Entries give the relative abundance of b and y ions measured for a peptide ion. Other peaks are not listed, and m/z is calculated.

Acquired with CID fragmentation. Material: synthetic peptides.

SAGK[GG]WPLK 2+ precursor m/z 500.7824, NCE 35
147.1128:3% (y1)
159.0764:6% (b2)
216.0979:2% (b3)
260.1969:3% (y2)
357.2496:45% (y3)
393.2371:6% (y5 2+)
421.7478:100% (y6 2+)
427.7296:1% (b7 2+)
457.2664:9% (y7 2+)
458.2358:32% (b4)
543.3289:49% (y4)
644.3151:35% (b5)
741.3679:3% (b6)
785.4669:7% (y5)
842.4883:48% (y6)
854.4519:22% (b7)

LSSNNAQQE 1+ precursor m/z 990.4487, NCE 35
402.1983:2% (b4)
404.1776:8% (y3)
475.2147:2% (y4)
516.2413:9% (b5)
587.2784:16% (b6)
589.2576:11% (y5)
703.3005:5% (y6)
715.3369:51% (b7)
790.3326:64% (y7)
843.3955:100% (b8)
877.3646:18% (y8)

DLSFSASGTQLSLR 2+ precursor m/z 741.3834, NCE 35
229.1183:3% (b2)
288.2030:17% (y2)
316.1503:7% (b3)
375.2350:50% (y3)
463.2187:7% (b4)
466.7616:7% (y9 2+)
488.3191:40% (y4)
510.2776:3% (y10 2+)
550.2507:14% (b5)
583.8118:14% (y11 2+)
616.3777:24% (y5)
621.2878:29% (b6)
627.3279:53% (y12 2+)
683.8699:4% (y13 2+)
708.3199:33% (b7)
717.4254:30% (y6)
765.3414:7% (b8)
774.4468:83% (y7)
861.4789:100% (y8)
866.3890:14% (b9)
932.5160:50% (y9)
994.4476:14% (b10)
1019.5480:67% (y10)
1107.5317:33% (b11)
1166.6165:13% (y11)
1194.5637:16% (b12)
1253.6484:6% (y12)
1307.6478:10% (b13)

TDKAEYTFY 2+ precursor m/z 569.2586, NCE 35
182.0812:57% (y1)
217.0819:2% (b2)
329.1496:34% (y2)
345.1768:5% (b3)
405.1874:2% (b7 2+)
416.2140:5% (b4)
430.1973:15% (y3)
461.2213:13% (y7 2+)
478.7216:48% (b8 2+)
545.2566:43% (b5)
593.2606:29% (y4)
708.3199:31% (b6)
722.3032:3% (y5)
793.3403:5% (y6)
809.3676:41% (b7)
921.4352:8% (y7)
956.4360:100% (b8)

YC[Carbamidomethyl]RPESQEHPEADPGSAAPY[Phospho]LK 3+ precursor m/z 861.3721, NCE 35
480.2024:2% (b3)
503.2265:1% (y3)
549.7470:1% (y10 2+)
585.2656:2% (y11 2+)
594.2485:13% (b9 2+)
600.2793:23% (y4)
642.7750:1% (b10 2+)
671.3164:6% (y5)
698.3132:8% (y13 2+)
706.2977:3% (b5)
707.2962:7% (b11 2+)
742.3535:7% (y6)
766.8427:2% (y14 2+)
793.3298:1% (b6)
800.3282:100% (b13 2+)
829.3856:15% (y7)
831.3640:2% (y15 2+)
877.3654:1% (b15 2+)
886.4070:3% (y8)
921.3883:4% (b7)
938.9093:2% (y17 2+)
956.4000:4% (b17 2+)
983.4598:43% (y9)
991.9185:25% (b18 2+)
1050.4309:9% (b8)
1051.9569:4% (y19 2+)
1098.4867:1% (y10)
1161.9597:2% (b20 2+)
1169.5238:3% (y11)
1187.4899:22% (b9)
1218.5017:3% (b21 2+)
1395.6191:4% (y13)
1599.6493:3% (b13)

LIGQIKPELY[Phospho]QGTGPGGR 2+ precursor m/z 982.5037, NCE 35
386.2146:3% (y4)
412.2554:10% (b4)
443.2361:5% (y5)
525.3395:10% (b5)
544.2838:2% (y6)
601.3052:7% (y7)
653.4344:7% (b6)
656.2901:3% (y12 2+)
682.3547:3% (b11 2+)
720.3376:9% (y13 2+)
729.3638:4% (y8)
750.4872:3% (b7)
776.8796:5% (y14 2+)
838.4264:1% (b15 2+)
866.9371:1% (b16 2+)
869.4196:26% (y16 2+)
879.5298:6% (b8)
925.9617:9% (y17 2+)
972.3935:4% (y9)
992.6139:2% (b9)
1085.4775:4% (y10)
1214.5201:5% (y11)
1235.6436:2% (b10)
1311.5729:100% (y12)
1363.7021:4% (b11)
1420.7236:2% (b12)
1439.6678:12% (y13)
1521.7712:2% (b13)
1552.7520:3% (y14)
1578.7927:2% (b14)
1789.8884:2% (b17)

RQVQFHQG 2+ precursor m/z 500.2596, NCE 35
204.0979:8% (y2)
285.1670:2% (b2)
341.1568:9% (y3)
384.2354:13% (b3)
398.7143:29% (b6 2+)
422.2090:6% (y7 2+)
462.7436:100% (b7 2+)
488.2252:9% (y4)
512.2939:7% (b4)
659.3624:21% (b5)
796.4213:45% (b6)

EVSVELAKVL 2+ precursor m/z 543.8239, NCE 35
229.1183:17% (b2)
231.1703:47% (y2)
316.1503:5% (b3)
359.2653:51% (y3)
386.2524:3% (y7 2+)
415.2187:7% (b4)
428.7424:38% (b8 2+)
430.3024:49% (y4)
478.2766:100% (b9 2+)
479.3026:53% (y9 2+)
544.2613:2% (b5)
657.3454:12% (b6)
672.4291:44% (y6)
728.3825:31% (b7)
771.4974:11% (y7)
856.4775:63% (b8)
858.5295:31% (y8)
955.5459:81% (b9)
957.5979:6% (y9)

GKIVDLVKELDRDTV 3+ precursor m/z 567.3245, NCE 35
186.1237:11% (b2)
299.2078:7% (b3)
398.2762:4% (b4)
427.2789:8% (b8 2+)
488.2589:12% (y8 2+)
490.2620:13% (y4)
491.8002:7% (b9 2+)
513.3031:11% (b5)
537.7931:8% (y9 2+)
548.3422:19% (b10 2+)
594.3351:17% (y10 2+)
605.2889:12% (y5)
605.8557:5% (b11 2+)
626.3872:5% (b6)
651.8486:12% (y11 2+)
683.9062:4% (b12 2+)
701.3828:52% (y12 2+)
718.3730:13% (y6)
725.4556:11% (b7)
741.4197:7% (b13 2+)
757.9249:100% (y13 2+)
791.9436:9% (b14 2+)
847.4156:16% (y7)
853.5505:3% (b8)
975.5106:7% (y8)